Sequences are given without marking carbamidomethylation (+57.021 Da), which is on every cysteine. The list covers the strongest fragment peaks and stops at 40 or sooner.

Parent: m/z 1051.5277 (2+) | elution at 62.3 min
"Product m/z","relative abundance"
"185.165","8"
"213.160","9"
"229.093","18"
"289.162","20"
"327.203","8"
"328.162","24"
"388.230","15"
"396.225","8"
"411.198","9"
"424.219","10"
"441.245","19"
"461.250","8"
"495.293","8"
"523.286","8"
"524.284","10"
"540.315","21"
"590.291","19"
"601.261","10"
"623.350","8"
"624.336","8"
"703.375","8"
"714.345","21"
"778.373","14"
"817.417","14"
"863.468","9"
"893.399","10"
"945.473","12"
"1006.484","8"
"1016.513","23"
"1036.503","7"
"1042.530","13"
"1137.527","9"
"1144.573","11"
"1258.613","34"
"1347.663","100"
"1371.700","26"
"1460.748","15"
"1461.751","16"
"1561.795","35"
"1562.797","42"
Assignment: QFLDNLLNQAQNLSDVGGR (fairly high, 90%)
PTMs: none
Molecular formula: C89H144N28O31
Mass error: -6.8 ppm
Cleavages seen: 10 of 18
Source protein: histidine kinase (slr0322, Q55527)
Protein positions: 310-328
Organism: Synechocystis sp.
Measured neutral mass: 2101.041 Da
Order not shown by the fragments: Q1-L6, S14-D15, G17-R19
Peak identities:
- y3, 289.162
- int QAQ, 328.162
- y4, 388.230
- y6, 590.291
- b5-NH3, 601.261
- y7, 703.375
- b6-NH3, 714.345
- y8, 817.417
- y9, 945.473
- y10, 1016.513
- p-H2O^2+, 1042.530
- y11, 1144.573
- y12, 1258.613
- y13, 1371.700

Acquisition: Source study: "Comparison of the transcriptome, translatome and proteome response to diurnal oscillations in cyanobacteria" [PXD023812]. Source organism: Synechocystis sp. PCC 6803 substr. GT-I. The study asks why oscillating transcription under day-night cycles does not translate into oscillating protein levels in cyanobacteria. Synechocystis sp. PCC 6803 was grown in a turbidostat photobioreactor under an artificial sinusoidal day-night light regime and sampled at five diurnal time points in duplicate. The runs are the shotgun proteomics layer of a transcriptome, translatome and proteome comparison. Recorded for this sample: strain: PCC 6803 substrain GT-I; material: cells; medium: BG-11; setting: turbidostat photobioreactor, artificial day-night light regime, 7% CO2. Enzyme: trypsin. The instrument in this experiment was Q Exactive HF; ions were fragmented by HCD.